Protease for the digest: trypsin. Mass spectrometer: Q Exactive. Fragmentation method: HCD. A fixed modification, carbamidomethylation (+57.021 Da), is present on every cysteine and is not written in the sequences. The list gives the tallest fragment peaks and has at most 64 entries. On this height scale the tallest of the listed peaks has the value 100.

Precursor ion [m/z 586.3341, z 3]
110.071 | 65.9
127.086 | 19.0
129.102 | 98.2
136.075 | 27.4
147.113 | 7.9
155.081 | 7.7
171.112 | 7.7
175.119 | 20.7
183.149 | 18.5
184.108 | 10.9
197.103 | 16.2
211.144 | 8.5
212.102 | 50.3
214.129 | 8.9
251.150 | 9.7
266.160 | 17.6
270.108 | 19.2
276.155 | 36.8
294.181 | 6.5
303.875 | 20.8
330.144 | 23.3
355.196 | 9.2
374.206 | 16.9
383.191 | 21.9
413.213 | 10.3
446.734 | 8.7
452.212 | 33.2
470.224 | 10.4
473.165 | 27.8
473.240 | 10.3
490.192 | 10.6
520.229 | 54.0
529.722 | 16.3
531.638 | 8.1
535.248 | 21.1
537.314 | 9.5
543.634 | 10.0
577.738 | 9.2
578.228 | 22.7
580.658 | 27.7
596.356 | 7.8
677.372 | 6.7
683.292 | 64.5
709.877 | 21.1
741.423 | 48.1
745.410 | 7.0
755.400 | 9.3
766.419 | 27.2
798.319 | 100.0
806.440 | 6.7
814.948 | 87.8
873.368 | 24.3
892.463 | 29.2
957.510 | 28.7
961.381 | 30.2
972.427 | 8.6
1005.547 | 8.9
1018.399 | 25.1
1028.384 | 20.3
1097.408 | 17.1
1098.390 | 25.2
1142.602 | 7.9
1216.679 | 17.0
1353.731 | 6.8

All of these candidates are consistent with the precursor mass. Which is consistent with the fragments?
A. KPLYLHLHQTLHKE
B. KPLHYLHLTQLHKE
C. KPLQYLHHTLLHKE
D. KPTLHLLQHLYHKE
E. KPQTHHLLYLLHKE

A, i.e. KPLYLHLHQTLHKE.

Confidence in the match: confident
Annotation: 110.071 -> immonium H, 136.075 -> immonium Y, 276.155 -> y2, 374.206 -> internal PLY, 413.213 -> y3, 446.734 -> y7 2+, 543.634 -> y13 3+, 580.658 -> p-NH3 3+, 709.877 -> y11 2+, 741.423 -> b12 2+, 755.400 -> y6, 766.419 -> y12 2+, 806.440 -> y13-NH3 2+, 814.948 -> y13 2+, 892.463 -> y7, 1005.547 -> y8, 1142.602 -> y9